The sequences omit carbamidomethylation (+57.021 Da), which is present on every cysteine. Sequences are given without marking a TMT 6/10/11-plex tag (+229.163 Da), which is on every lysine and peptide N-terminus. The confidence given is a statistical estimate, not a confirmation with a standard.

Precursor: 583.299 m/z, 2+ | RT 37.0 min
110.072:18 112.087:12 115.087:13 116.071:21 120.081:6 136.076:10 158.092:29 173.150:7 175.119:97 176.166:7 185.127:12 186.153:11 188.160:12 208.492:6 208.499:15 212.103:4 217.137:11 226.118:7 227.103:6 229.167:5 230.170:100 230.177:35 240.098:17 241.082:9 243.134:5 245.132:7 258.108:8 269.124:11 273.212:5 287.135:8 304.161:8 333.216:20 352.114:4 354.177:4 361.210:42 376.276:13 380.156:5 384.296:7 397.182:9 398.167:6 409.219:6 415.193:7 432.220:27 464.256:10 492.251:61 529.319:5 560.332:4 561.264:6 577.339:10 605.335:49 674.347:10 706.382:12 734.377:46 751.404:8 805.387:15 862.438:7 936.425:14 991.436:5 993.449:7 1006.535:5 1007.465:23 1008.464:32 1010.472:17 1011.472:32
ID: MMLEQER (0.99)
Modifications: only the fixed ones | Calculated monoisotopic mass: 1164.5834 Da | Intensity explained: 60% | Backbone bonds with an ion: 6 of 6 | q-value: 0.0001 | Protein: Kinesin-1 heavy chain (KIF5B, P33176) | Measured neutral mass: 1164.583 Da | Residues the ladder does not order: none
Ion assignments:
y1 175.119
y2 304.161
y3 432.220
y4 561.264
y5 674.347
y6 805.387
b1 361.210
b2 492.251
b3 605.335
b4 734.377
b5 862.438
y1-17 158.092
y2-17 287.135
y3-17 415.193
a1 333.216
a2 464.256
a3 577.339
a4 706.382
internal ML-28 217.137
internal EQ-18 240.098
internal LE 243.134
internal ML 245.132
internal EQ 258.108
imm. R-17 112.087
whole tag 230.170

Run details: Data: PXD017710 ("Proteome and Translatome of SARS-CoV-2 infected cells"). The sample was obtained from Homo sapiens. Experimental condition: run type: fraction series; material: cells; fraction: 3. Proteolytic enzyme: trypsin. The instrument in this experiment was Q Exactive HF; ions were fragmented by HCD.